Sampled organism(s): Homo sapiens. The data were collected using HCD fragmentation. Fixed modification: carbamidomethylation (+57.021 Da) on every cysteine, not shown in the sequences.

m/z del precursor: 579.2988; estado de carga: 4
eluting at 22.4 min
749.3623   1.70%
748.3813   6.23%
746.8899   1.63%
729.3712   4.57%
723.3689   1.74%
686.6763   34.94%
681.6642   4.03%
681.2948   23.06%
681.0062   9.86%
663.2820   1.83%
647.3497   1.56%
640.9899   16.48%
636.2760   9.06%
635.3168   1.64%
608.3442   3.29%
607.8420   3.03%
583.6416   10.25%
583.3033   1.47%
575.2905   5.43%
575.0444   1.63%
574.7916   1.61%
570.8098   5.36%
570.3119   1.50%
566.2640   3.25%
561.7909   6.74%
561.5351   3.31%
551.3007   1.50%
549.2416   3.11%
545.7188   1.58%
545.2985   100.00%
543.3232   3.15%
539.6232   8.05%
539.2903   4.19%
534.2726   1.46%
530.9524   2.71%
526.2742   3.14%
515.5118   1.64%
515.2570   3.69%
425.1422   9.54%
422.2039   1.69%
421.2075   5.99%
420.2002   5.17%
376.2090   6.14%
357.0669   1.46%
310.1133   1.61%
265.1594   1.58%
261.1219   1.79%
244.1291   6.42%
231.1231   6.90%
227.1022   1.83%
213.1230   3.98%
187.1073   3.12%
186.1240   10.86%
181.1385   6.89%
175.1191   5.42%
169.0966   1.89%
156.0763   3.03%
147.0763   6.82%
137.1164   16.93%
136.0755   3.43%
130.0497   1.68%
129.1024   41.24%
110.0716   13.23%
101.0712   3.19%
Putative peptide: AGKHGDDLRRTKTEISEMNR (0.99)
Modified residues: none
Molecular formula: C93H160N34O33S
Calculated monoisotopic mass: 2313.1608 Da
Precursor error: +2.3 ppm
Bonds covered: 11 of 19
Protein match: Keratin, type II cytoskeletal 8 (KRT8, P05787)
Position in protein: 293-312
Taxon: Homo sapiens
Interpreted peaks:
* 101.0712 = a2+
* 110.0716 = imm(H)
* 175.1191 = y1+
* 186.1240 = internal GK
* 310.1133 = internal HGD
* 376.2090 = b4-H2O+
* 420.2002 = y3+
* 425.1422 = internal HGDD
* 515.2570 = y17++++
* 515.5118 = y17++++ M+1
* 545.2985 = y13+++
* 549.2416 = y4+
* 561.5351 = y19++++
* 561.7909 = y19++++ M+1
* 566.2640 = b6+
* 574.7916 = parent-H2O++++
* 575.0444 = parent-NH3++++
* 583.6416 = y14+++
* 636.2760 = y5+
* 640.9899 = y16+++
* 663.2820 = b7-H2O+
* 681.2948 = b7+
* 686.6763 = y17+++
* 729.3712 = y18+++
* 748.3813 = y19+++
* 749.3623 = y6+